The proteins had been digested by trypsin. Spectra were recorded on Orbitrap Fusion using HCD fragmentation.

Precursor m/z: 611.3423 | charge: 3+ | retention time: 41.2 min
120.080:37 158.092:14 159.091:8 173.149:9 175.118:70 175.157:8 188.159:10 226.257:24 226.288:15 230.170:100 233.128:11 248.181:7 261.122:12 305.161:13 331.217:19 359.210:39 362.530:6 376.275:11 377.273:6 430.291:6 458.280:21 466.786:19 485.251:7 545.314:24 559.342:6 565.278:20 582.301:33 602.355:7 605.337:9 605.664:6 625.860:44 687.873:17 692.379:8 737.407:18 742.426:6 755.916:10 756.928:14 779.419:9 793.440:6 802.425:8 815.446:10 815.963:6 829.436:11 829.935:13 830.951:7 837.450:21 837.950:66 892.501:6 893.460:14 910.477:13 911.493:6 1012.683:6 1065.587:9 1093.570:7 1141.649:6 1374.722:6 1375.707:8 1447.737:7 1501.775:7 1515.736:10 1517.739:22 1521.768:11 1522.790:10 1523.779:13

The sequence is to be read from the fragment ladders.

Charge 3+ and m/z 611.3423 put the neutral mass of the precursor at 1831.005 Da.

Starting from water plus a proton (19.018), the y series reads from the C-terminus:
y1 175.118: +156.100 = R
y3 485.251: +310.133 = maybe F + Y; order not shown
y4 582.301: +97.050 = P
y? 1374.722: +792.421 = a stretch that the mass alone does not identify
Whole peptide (MH+) minus the last y ion: 457.29 = maybe D + L/I, or E + V, after taking off the terminal +229.16; order not shown

b series, reading in from the N-terminus, initial value a proton (1.007):
b1 359.210: +358.203 = E with the terminal +229.16
b2 458.280: +99.070 = V
b3 545.314: +87.034 = S
b4 692.379: +147.065 = F
b5 779.419: +87.040 = S
b6 893.460: +114.041 = N

From b 893.460, y 582.301 and the neutral mass: 357.26 = K(+229.16)

Reading, N- to C-terminus: (+229.16)-EVSFSNK(+229.16)P[gap 310.133]R (unresolved stretches are given as masses).

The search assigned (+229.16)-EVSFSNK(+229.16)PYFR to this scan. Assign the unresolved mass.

- YF: calculated 310.132, observed 310.133
Total: 1831.003 Da calculated, 1831.005 Da from the precursor.

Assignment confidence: very high, 99%
Fragment matches:
ion	m/z
immonium F	120.08
y1-NH3	158.09
y1	175.12
intact tag	230.17
int PY-CO	233.13
int PY	261.12
y2-NH3	305.16
a1	331.22
b1	359.21
a2	430.29
b2	458.28
y3	485.25
b3	545.31
int SNK(+229.16)	559.34
y4-NH3	565.28
y4	582.30
precursor-H2O+++	605.34
precursor-NH3+++	605.66
b7++	625.86
y9++	687.87
b4	692.38
y10++	737.41
b9++	755.92
b5	779.42
b6	893.46
y9	1374.72